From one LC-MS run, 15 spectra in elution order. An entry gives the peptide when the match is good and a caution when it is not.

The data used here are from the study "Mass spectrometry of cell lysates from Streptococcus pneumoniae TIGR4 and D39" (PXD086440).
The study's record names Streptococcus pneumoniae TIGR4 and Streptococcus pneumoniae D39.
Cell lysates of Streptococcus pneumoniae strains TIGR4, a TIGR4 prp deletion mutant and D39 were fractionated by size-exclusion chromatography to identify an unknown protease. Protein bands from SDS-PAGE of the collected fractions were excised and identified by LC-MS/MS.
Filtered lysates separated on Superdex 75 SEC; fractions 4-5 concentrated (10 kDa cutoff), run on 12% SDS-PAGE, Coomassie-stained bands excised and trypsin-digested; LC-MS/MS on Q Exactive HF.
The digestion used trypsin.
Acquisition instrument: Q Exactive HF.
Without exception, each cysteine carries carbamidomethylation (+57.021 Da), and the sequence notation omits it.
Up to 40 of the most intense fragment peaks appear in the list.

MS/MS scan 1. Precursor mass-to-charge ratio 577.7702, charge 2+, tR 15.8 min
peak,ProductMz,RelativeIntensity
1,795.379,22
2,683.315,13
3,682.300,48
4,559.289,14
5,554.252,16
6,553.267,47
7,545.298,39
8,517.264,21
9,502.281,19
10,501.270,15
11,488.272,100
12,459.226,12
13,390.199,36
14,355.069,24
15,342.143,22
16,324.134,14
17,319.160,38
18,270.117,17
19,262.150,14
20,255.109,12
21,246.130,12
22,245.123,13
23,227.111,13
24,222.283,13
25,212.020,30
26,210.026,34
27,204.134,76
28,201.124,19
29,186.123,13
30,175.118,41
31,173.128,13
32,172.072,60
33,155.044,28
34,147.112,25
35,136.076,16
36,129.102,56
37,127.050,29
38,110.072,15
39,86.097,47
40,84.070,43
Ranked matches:
#1 GNTSIEYADGK [0.99]
Ions assigned:
204.134: y2
172.072: b2
129.102: y1-18
682.300: y6
553.267: y5
86.097: imm. L/I
319.160: y3
390.199: y4
155.044: b2-17
147.112: y1
795.379: y7
342.143: b4-18
201.124: SI internal
136.076: imm. Y
245.123: a3
173.128: SI-28 internal
186.123: y2-18
255.109: b3-18

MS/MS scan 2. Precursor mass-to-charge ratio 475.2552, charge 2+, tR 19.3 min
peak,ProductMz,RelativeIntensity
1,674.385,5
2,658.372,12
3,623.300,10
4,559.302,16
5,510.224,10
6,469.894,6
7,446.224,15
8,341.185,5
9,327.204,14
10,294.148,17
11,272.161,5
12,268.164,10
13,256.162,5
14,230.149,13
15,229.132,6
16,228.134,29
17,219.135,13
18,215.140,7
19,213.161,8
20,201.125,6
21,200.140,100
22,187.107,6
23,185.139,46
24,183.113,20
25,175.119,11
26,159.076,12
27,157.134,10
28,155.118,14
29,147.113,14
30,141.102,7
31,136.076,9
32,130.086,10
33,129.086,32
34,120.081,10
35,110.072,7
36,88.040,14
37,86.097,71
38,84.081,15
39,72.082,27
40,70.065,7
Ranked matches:
#1 NLVLSEM(ox)K [0.99]
Ions assigned:
200.140: a2
86.097: imm. L/I
228.134: b2
72.082: imm. V
183.113: LS-18 internal
294.148: y2
84.081: imm. K-17
446.224: y4-64
147.113: y1
327.204: b3
230.149: y2-64
510.224: y4
130.086: y1-17
623.300: y5
213.161: LV internal
201.125: LS internal

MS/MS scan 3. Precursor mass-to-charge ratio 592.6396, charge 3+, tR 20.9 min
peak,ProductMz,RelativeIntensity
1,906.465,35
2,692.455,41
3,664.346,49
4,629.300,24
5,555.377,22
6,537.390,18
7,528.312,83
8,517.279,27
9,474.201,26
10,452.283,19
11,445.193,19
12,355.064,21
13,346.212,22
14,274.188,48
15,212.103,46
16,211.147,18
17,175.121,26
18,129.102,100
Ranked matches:
#1 KEQQDLQNKFNEVR [0.90]
Ions assigned:
664.346: y5
274.188: y2
906.465: y7
517.279: y4
175.121: y1
629.300: b5

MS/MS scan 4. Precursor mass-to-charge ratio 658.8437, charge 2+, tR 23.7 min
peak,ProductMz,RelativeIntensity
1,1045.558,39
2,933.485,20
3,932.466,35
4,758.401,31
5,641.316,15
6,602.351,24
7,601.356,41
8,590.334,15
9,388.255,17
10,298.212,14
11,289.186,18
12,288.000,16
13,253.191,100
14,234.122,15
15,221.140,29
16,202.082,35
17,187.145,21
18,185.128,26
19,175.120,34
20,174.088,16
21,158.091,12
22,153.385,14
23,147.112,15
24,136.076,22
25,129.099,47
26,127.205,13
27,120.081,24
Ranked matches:
#1 NSSQDALNVVAAK [0.90]
Ions assigned:
601.356: y6
202.082: b2
289.186: y3
388.255: y4
174.088: a2
147.112: y1

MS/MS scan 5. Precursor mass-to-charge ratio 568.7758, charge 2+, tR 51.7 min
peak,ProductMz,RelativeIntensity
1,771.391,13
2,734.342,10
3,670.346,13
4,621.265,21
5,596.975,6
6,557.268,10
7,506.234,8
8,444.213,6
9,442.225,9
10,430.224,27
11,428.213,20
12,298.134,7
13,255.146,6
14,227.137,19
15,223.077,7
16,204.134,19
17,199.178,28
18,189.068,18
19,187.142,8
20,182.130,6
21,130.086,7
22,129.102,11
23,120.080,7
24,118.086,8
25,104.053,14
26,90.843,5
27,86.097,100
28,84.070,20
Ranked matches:
#1 MGLTLDM(ox)SPR [0.90]
Ions assigned:
86.097: imm. L/I
621.265: y5
189.068: b2
104.053: imm. M
734.342: y6
557.268: y5-64
506.234: y4
255.146: y2-17

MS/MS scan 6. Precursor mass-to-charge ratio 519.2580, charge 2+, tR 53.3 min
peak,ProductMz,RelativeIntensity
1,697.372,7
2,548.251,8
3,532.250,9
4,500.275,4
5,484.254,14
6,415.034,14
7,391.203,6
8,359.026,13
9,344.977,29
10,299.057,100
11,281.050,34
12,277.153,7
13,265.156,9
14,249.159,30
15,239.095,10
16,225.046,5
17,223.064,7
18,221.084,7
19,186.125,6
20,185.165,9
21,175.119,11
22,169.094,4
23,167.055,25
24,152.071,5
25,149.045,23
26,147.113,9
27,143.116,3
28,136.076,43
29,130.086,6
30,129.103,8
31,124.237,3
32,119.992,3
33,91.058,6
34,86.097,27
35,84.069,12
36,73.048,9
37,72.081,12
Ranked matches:
#1 YINVPM(ox)ER [0.98]
Ions assigned:
136.076: imm. Y
249.159: a2
86.097: imm. L/I
484.254: y4-64
72.081: imm. V
175.119: y1
548.251: y4
277.153: b2
391.203: b3

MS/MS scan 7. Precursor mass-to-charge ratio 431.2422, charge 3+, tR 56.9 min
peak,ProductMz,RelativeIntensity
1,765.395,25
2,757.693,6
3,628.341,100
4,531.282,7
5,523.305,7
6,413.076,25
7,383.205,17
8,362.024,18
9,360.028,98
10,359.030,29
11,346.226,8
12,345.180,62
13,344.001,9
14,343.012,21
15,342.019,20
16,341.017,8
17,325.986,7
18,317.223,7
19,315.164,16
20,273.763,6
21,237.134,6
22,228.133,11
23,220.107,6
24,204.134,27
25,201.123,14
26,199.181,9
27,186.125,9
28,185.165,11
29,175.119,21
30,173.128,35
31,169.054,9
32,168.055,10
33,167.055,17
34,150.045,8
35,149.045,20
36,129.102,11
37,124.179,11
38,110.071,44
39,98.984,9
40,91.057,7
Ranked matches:
#1 LSLNVHPADGIR [0.90]
Ions assigned:
628.341: y6
110.071: imm. H
173.128: a2
765.395: y7
175.119: y1
383.205: y7^2+
315.164: SLN internal
201.123: b2

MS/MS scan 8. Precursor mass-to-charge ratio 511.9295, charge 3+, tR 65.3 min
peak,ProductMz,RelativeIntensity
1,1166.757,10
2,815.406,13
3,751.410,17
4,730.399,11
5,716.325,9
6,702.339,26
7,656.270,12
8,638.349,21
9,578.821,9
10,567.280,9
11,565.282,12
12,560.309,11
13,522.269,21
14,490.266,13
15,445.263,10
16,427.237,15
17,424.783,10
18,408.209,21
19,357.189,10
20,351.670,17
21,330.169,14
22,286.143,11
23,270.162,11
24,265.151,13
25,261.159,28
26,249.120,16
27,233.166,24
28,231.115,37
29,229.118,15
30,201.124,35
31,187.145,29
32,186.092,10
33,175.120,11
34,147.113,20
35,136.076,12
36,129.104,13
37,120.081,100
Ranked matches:
#1 EFTLDIIHDM(ox)KR [0.99]
Ions assigned:
120.081: imm. F
702.339: y5
522.269: y8^2+
408.209: y6^2+
351.670: y5^2+
249.120: a2
330.169: TLD internal
815.406: y6
565.282: y4
175.120: y1
578.821: y9^2+

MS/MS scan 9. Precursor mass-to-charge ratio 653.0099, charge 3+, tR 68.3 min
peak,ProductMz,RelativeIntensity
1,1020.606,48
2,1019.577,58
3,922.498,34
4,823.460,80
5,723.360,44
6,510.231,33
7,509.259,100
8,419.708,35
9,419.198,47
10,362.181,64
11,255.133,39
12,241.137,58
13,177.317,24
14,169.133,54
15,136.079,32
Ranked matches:
#1 RQSHVDNTPVFSLDLTK [0.90]
Ions assigned:
509.259: b4
823.460: y7
362.181: b6^2+
1019.577: y9
419.198: b7^2+
723.360: b6
255.133: b4^2+

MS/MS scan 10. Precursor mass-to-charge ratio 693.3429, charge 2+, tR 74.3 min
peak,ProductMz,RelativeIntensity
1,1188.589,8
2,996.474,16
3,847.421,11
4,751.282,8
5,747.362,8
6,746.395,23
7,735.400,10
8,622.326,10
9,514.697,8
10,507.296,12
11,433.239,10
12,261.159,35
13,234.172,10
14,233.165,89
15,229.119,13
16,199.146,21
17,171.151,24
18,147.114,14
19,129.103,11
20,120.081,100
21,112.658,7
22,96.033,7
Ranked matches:
#1 FLETCLDNFVK [0.99]
Ions assigned:
120.081: imm. F
233.165: a2
261.159: b2
996.474: y8
147.114: y1
229.119: LD internal
507.296: y4
129.103: y1-18
735.400: y6
622.326: y5

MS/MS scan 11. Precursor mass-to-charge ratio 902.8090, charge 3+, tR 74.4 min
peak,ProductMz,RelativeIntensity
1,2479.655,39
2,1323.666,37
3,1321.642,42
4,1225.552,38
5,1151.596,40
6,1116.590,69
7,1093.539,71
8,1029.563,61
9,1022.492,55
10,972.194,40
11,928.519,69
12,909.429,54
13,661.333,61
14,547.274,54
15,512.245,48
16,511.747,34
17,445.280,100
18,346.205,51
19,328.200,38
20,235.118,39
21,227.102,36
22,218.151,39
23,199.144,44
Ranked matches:
#1 VVPEAPHETFLALDASTGQNALVQAK [0.90]
Ions assigned:
445.280: y4
928.519: y9
1116.590: y11
1029.563: y10
346.205: y3
199.144: b2
218.151: y2

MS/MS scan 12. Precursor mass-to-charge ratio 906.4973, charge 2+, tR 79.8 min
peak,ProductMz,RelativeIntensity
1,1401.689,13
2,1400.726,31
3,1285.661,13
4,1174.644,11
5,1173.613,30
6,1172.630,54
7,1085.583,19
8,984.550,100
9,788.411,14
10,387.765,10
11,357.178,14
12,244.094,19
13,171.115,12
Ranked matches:
#1 LGIQDLSTPVGELSGGLR [0.90]
Ions assigned:
984.550: y10
1172.630: y12
1400.726: y14
1085.583: y11
244.094: QD internal
788.411: y8
357.178: IQD internal
171.115: b2

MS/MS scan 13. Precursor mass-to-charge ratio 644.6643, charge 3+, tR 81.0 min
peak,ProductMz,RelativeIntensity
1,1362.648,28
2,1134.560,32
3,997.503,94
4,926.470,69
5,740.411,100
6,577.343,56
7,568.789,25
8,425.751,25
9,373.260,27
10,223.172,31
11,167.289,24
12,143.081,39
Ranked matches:
#1 AAQWLLDHAADYGFVVR [0.90]
Ions assigned:
740.411: y6
997.503: y9
926.470: y8
577.343: y5
143.081: b2
1134.560: y10
373.260: y3

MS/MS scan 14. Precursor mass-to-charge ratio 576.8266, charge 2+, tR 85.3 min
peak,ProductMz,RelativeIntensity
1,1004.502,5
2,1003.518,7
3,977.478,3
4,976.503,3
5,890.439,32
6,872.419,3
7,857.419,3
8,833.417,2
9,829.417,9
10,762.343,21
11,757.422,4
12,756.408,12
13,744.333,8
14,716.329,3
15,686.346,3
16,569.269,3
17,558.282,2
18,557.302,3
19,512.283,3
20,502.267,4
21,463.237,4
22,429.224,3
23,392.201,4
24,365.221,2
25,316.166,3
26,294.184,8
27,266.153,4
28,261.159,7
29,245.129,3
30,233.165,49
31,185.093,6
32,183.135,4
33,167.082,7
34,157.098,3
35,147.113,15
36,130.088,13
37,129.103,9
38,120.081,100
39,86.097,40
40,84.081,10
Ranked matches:
#1 IPSVPFFAFK [0.99]
Ions assigned:
120.081: imm. F
86.097: imm. L/I
147.113: y1
130.088: y1-17
756.408: y6
84.081: imm. K-17
129.103: y1-18
294.184: y2
167.082: PS-18 internal
185.093: PS internal
463.237: y8-17^2+
245.129: PF internal
157.098: PS-28 internal
512.283: y4
365.221: y3

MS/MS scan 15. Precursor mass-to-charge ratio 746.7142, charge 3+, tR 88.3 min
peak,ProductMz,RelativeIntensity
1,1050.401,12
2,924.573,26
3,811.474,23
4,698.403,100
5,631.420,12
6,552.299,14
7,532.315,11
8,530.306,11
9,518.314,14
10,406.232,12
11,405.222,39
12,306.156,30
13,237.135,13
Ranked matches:
#1 AALGGDM(ox)SFDSFVILPAHVFK [0.60]
Ions assigned:
698.403: y6
405.222: PAHV internal
306.156: PAH internal
924.573: y8
811.474: y7
237.135: HV internal
1050.401: b11-18
530.306: y4